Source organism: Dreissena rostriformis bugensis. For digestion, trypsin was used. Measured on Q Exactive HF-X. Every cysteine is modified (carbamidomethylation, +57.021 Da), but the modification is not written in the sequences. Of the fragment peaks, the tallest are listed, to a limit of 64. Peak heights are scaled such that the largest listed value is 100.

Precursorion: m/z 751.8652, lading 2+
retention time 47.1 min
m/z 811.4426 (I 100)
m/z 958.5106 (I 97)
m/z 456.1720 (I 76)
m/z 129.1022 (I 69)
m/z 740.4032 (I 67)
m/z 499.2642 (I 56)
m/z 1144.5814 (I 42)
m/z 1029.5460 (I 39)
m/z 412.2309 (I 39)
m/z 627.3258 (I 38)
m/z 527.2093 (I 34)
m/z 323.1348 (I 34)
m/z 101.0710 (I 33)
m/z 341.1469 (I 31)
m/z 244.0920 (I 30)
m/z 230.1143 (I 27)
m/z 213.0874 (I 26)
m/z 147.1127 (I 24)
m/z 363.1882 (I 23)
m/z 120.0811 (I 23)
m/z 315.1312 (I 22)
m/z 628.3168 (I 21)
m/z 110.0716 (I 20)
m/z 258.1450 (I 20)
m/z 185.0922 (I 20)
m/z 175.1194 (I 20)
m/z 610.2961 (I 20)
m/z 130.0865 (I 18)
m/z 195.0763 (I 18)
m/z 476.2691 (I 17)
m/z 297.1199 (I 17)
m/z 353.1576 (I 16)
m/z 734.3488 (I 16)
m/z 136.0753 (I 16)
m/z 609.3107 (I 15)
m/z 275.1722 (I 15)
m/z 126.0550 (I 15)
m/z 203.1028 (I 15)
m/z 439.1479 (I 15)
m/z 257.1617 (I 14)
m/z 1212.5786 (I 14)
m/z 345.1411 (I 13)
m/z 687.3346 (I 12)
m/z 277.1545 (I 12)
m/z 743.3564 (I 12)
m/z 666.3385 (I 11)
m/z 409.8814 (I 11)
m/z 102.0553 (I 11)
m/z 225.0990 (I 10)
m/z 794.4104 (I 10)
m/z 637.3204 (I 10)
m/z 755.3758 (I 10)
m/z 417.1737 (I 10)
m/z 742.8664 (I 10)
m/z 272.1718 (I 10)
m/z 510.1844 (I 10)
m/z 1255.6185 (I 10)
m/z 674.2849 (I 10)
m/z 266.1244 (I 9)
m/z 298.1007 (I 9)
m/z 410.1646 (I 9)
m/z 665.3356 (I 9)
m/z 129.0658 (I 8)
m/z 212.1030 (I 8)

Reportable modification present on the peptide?
No reportable modification.

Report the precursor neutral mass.
Mass (neutral) 1501.716 Da, computed as (m/z − 1.00728) × 2.

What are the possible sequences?
ETQDAFALQSHQK, 99%

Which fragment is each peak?
811.44 y7+, 958.51 y8+, 456.17 b4-H2O+, 129.10 y1-H2O+, 740.40 y6+, 499.26 y4+, 1144.58 y10+, 1029.55 y9+, 412.23 y3+, 627.33 y5+, 527.21 b5-H2O+, 101.07 imm. Q, 341.15 b3-H2O+, 244.09 internal QD, 230.11 internal TQ, 213.09 b2-H2O+, 147.11 y1+, 120.08 imm. F, 315.13 internal QDA, 628.32 y11-NH3++, 110.07 imm. H, 258.15 y2-NH3+, 610.30 y5-NH3+, 130.09 y1-NH3+, 353.16 internal QSH, 609.31 y5-H2O+, 275.17 y2+, 203.10 a2+, 257.16 y2-H2O+, 345.14 internal TQD, 687.33 y12++, 743.36 precursor-NH3++, 102.06 a1+, 225.10 internal SH, 794.41 y7-NH3+, 742.87 precursor-H2O++, 1255.62 y11-NH3+, 674.28 b6-H2O+, 266.12 internal HQ, 212.10 internal TQ-H2O

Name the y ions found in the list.
y1, y2, y3, y4, y5, y6, y7, y8, y9, y10 and y12.

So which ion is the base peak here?
m/z 811.4426 = y7+; the last 7 residues (ALQSHQK), charge 1+.